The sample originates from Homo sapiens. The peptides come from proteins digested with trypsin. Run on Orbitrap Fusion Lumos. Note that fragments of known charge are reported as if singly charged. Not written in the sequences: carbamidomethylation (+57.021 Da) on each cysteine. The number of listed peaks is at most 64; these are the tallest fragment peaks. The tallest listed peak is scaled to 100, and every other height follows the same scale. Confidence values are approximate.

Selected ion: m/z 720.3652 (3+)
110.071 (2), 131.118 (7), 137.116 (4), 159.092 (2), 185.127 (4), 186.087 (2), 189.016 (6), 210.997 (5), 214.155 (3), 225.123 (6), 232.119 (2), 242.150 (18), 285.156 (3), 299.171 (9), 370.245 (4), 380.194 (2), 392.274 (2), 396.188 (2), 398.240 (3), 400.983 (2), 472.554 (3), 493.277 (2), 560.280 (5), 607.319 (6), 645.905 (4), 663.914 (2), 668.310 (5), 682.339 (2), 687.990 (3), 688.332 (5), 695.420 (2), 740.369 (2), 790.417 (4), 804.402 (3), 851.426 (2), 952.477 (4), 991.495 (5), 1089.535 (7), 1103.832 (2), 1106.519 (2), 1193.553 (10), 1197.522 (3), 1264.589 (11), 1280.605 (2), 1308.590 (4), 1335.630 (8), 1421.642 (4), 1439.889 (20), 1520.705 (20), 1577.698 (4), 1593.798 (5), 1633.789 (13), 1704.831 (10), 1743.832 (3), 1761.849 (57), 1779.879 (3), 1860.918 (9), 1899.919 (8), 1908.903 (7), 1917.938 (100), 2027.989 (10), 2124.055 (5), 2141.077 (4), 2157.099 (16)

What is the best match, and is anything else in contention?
{"LQGVGALGQAASDNSGPEDAK[Label:13C(6)15N(2)]R[Label:13C(6)15N(4)]": "99%"}

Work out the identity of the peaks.
y1 185.127
internal-QG 186.087
a2 214.155
b2-NH3 225.123
b2 242.150
internal-QGV 285.156
b3 299.171
a4 370.245
y3 392.274
b4 398.240
y13++ 668.310
y7 790.417
y9 991.495
y10 1106.519
y11 1193.553
y12 1264.589
y13 1335.630
y15 1520.705
y16 1633.789
y17 1704.831
y18-H2O 1743.832
y18 1761.849
y19 1860.918
y20-H2O 1899.919
y20 1917.938
y21-H2O 2027.989

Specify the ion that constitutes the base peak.
m/z 1917.938 represents y20, namely the last 20 residues (GVGALGQAASDNSGPEDAKR), charge 1+.

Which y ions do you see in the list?
y1, y3, y7, y9, y10, y11, y12, y13, y15, y16, y17, y18, y19 and y20.

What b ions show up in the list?
b2, b3 and b4.